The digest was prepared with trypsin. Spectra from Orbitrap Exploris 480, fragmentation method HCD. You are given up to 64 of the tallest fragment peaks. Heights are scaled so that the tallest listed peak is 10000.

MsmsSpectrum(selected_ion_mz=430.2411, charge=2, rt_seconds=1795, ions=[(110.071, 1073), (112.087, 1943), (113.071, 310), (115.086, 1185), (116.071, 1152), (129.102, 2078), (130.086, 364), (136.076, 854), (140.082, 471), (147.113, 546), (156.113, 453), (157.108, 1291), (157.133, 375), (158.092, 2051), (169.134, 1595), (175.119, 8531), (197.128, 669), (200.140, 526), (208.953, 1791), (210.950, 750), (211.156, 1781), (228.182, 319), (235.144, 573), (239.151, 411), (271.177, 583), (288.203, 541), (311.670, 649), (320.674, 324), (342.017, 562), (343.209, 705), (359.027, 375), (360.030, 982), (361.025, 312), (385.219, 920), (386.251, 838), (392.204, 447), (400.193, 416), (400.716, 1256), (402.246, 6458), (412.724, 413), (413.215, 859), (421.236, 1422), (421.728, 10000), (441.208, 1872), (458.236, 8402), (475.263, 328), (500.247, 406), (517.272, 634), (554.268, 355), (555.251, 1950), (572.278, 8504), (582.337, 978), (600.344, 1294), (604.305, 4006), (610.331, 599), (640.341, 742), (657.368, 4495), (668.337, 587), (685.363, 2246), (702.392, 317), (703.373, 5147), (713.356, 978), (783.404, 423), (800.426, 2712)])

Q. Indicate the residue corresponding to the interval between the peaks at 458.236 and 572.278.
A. The interval measures 114.042 and matches asparagine (N), residue mass 114.043.

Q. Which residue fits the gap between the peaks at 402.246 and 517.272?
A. A difference of 115.026 is observed; it matches aspartate (D), residue mass 115.027.

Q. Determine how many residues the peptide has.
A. Residues: 7.

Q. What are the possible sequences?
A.
1. RVSDNIR	99%

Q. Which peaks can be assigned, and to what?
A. 112.09 is immonium R-NH3, 157.11 is y1-H2O, 158.09 is y1-NH3, 175.12 is y1, 228.18 is a2, 239.15 is b2-NH3, 271.18 is y2-NH3, 288.20 is y2, 343.21 is b3, 385.22 is y3-NH3, 402.25 is y3, 421.24 is parent-H2O(2+), 421.73 is parent-NH3(2+), 441.21 is b4-NH3, 458.24 is b4, 500.25 is y4-NH3, 517.27 is y4, 554.27 is b5-H2O, 555.25 is b5-NH3, 572.28 is b5, 604.31 is y5, 657.37 is a6, 668.34 is b6-NH3, 685.36 is b6, 703.37 is y6